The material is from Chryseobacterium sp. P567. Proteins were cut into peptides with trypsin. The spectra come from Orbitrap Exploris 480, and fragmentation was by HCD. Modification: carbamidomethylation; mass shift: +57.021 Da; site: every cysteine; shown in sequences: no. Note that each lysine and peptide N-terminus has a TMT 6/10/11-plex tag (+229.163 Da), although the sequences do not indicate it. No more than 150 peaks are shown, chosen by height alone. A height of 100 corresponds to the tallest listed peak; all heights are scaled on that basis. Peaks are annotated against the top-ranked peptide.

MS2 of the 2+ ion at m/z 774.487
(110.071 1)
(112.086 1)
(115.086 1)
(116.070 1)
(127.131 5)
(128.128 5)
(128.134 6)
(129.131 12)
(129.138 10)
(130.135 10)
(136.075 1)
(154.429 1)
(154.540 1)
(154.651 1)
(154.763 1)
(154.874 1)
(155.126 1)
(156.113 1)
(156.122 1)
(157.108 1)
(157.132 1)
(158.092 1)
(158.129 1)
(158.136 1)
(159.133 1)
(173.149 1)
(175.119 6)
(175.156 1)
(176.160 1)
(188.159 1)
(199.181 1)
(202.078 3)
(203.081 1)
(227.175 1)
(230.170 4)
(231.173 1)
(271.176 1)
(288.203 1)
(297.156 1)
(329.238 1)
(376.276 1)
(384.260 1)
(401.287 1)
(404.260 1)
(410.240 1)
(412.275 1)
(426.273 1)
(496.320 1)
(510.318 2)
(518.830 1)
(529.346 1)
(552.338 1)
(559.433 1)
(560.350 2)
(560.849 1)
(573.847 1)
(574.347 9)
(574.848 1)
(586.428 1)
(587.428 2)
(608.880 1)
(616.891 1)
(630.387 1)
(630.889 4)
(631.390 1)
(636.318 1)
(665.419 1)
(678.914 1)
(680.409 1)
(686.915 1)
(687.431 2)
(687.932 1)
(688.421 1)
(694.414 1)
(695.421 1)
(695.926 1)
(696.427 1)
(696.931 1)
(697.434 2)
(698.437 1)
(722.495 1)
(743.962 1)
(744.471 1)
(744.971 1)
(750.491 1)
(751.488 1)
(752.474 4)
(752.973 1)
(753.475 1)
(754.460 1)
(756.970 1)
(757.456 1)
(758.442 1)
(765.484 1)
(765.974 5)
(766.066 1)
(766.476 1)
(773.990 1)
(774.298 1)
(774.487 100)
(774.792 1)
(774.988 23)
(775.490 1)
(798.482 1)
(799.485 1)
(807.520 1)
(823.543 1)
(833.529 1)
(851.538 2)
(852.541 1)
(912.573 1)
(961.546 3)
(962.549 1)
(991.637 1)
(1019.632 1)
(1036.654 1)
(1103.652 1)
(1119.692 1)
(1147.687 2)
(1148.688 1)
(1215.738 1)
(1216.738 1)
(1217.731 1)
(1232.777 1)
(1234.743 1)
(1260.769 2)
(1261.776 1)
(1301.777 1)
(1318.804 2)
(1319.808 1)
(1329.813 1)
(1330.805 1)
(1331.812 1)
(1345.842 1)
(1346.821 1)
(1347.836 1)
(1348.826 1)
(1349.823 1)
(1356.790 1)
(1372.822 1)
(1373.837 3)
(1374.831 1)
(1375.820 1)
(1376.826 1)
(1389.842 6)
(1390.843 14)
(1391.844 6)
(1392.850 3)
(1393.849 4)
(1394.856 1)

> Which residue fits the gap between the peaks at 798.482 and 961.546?
The distance between the peaks is 163.064, which fits the residue mass of tyrosine (Y), 163.063.

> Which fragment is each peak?
175.119 = y1 +R, 288.203 = y2 +L, 401.287 = y3 +I, 529.346 = y4 +Q, 697.434 = y6 +PA, 798.482 = y7 +T, 961.546 = y8 +Y, 587.428 = b1 +K, 750.491 = b2 +Y, 851.538 = b3 +T, 1019.632 = b5 +PA, 510.318 = b5 2+, 1147.687 = b6 +Q, 574.347 = b6 2+, 1260.769 = b7 +I, 630.889 = b7 2+, 687.431 = b8 2+ +L, 157.108 = y1-H2O, 158.092 = y1-NH3, 271.176 = y2-NH3, 384.260 = y3-NH3, 680.409 = y6-NH3, 833.529 = b3-H2O, 678.914 = b8-NH3 2+, 559.433 = a1, 722.495 = a2, 823.543 = a3, 991.637 = a5, 1119.692 = a6, 1232.777 = a7, 765.484 = precursor-H2O 2+, 765.974 = precursor-NH3 2+, 774.487 = precursor 2+, 199.181 = internal IL-CO, 227.175 = internal IL, 297.156 = internal PAQ, 410.240 = internal PAQI, 426.273 = internal AQIL, 112.086 = imm(R-NH3), 136.075 = imm(Y), 230.170 = whole tag, 127.131 = reporter ion, 128.128 = reporter ion, 128.134 = reporter ion, 129.131 = reporter ion, 129.138 = reporter ion, 130.135 = reporter ion, 231.173 = whole tag 13C, 574.848 = b6 2+ 13C, 631.390 = b7 2+ 13C, 687.932 = b8 2+ 13C, 698.437 = y6 13C, 751.488 = b2 13C, 766.476 = precursor-NH3 2+ 13C, 774.988 = precursor 2+ 13C, 775.490 = precursor 2+ 13C2, 799.485 = y7 13C, 852.541 = b3 13C, 962.549 = y8 13C, 1148.688 = b6 13C, 1261.776 = b7 13C

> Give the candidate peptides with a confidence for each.
KYTPAQILR
Estimated probability: 99%
Other candidates: -

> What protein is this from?
Outer membrane protein assembly factor BamA (AOB46_09045, A0A0N0ZVZ9, Chryseobacterium indologenes), residues 54 to 62 (shared; other genes: 3).

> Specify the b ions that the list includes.
b1, b2, b3, b5, b6, b7 and b8.

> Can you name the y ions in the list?
y1, y2, y3, y4, y6, y7 and y8.

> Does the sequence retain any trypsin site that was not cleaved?
Uncut after K1; total 1.